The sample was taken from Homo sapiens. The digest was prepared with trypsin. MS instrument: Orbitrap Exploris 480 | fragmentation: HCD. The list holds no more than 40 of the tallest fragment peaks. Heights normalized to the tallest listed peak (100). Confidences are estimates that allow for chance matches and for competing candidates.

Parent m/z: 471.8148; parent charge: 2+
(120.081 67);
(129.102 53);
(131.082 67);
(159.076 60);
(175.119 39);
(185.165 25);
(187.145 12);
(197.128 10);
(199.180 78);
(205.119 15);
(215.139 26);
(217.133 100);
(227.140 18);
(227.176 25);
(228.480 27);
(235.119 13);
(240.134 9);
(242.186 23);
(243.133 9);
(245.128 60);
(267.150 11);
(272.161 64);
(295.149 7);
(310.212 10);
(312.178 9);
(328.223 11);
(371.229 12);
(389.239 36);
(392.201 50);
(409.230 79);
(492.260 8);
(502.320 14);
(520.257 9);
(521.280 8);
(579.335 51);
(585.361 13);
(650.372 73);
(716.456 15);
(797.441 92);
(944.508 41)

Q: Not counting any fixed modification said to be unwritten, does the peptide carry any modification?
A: No, none.

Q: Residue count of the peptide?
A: The peptide is 8 residues long.

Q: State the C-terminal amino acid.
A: L/I, leucine or isoleucine.

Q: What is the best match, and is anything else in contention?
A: LLTLIKEL, probability 0.98

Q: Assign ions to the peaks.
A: 199.18 [a2], 389.24 [y3], 227.18 [b2], 716.46 [y6], 502.32 [y4], 371.23 [y3-H2O], 328.22 [b3], 310.21 [b3-H2O], 243.13 [y2-H2O]

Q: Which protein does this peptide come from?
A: DNA mismatch repair protein Msh6 (MSH6, P52701), residues 1353 to 1360.

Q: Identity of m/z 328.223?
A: Identity of m/z 328.223: b3 - the first 3 residues (LLT), charge 1+.